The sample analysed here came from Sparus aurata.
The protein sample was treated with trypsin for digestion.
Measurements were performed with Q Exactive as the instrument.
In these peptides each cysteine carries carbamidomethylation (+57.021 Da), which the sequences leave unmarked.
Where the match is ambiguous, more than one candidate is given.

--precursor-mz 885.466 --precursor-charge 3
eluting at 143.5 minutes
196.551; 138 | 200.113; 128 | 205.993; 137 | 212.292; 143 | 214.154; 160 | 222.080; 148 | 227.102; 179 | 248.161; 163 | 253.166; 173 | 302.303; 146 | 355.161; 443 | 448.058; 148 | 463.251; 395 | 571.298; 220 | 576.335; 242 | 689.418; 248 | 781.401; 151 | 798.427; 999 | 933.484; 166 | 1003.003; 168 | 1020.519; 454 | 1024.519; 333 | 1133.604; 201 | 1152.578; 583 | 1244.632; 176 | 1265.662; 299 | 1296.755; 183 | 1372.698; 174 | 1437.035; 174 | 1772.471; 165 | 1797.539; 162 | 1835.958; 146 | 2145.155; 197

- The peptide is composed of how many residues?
  Number of residues: 22.

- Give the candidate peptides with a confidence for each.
  LRWDLNPEQIQQLSDELITNTK
Posterior probability: 99%

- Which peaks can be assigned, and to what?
  y(2) at 248.161, y(4) at 463.251, y(5) at 576.335, y(6) at 689.418, y(8) at 933.484, y(9) at 1020.519, y(10) at 1133.604, b(4) at 571.298, b(6) at 798.427, b(8) at 1024.519, b(9) at 1152.578, b(10) at 1265.662, y(11)-NH3 at 1244.632, y(12)-NH3 at 1372.698, b(2)-NH3 at 253.166, b(6)-NH3 at 781.401, internal PE at 227.102, internal PEQ at 355.161

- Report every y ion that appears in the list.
  y2, y4, y5, y6, y8, y9 and y10.

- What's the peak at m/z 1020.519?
  Assignment for m/z 1020.519: y(9), i.e. the last 9 residues (SDELITNTK), charge 1+.

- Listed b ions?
  b4, b6, b8, b9 and b10.